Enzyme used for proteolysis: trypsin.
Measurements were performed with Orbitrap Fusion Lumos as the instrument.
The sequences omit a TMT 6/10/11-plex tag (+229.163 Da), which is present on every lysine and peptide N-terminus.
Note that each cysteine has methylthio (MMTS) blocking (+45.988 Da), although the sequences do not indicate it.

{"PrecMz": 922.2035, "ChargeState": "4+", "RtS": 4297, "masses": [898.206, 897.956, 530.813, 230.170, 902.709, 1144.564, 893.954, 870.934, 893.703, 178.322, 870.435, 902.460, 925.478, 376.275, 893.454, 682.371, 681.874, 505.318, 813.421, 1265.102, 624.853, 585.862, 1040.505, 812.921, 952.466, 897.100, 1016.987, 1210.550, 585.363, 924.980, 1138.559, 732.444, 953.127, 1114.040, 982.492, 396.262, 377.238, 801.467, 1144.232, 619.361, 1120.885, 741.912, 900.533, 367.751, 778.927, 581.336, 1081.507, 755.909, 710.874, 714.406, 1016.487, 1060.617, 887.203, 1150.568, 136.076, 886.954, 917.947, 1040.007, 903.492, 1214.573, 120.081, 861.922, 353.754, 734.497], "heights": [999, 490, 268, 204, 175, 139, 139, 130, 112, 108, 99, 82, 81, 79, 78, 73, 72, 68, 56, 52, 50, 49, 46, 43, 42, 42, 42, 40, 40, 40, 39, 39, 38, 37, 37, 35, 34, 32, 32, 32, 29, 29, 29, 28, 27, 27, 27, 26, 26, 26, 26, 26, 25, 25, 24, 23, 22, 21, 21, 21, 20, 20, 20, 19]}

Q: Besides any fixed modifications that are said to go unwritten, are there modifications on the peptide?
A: Yes, the peptide is modified: phosphorylation on S21.

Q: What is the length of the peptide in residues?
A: 25 residues.

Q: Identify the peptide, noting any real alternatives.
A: FKGPGDTSNFDDYEEEEIRVS(+79.97)INEK
Match confidence: firm, 99%

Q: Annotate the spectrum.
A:
* 120.081 = imm(F)
* 136.076 = imm(Y)
* 230.170 = intact tag
* 367.751 = b2^2
* 376.275 = y1
* 377.238 = b1
* 396.262 = b3^2
* 505.318 = y2
* 530.813 = b6^2
* 581.336 = b7^2
* 585.363 = y8-98^2
* 585.862 = y8-98^2 isotope
* 619.361 = y3
* 624.853 = b8^2
* 681.874 = b9^2
* 682.371 = b9^2 isotope
* 714.406 = y10-98^2
* 732.444 = y4
* 734.497 = b2
* 778.927 = y11-98^2
* 801.467 = y5-98
* 812.921 = b11^2
* 813.421 = b11^2 isotope
* 861.922 = b12-17^2
* 870.435 = b12^2
* 870.934 = b12^2 isotope
* 900.533 = y6-98
* 917.947 = prec-17^4
* 924.980 = y13-98^2
* 925.478 = y13-98^2 isotope
* 982.492 = y14-98^2
* 1016.487 = b14^2
* 1016.987 = b14^2 isotope
* 1040.007 = y15-98^2
* 1040.505 = y15-98^2 isotope
* 1060.617 = b6
* 1210.550 = y17-18^2

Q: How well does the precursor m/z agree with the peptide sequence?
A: A theoretical m/z of 922.2024 puts the error at +1.2 ppm.

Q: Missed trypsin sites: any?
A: n = 2; after K2 and R19.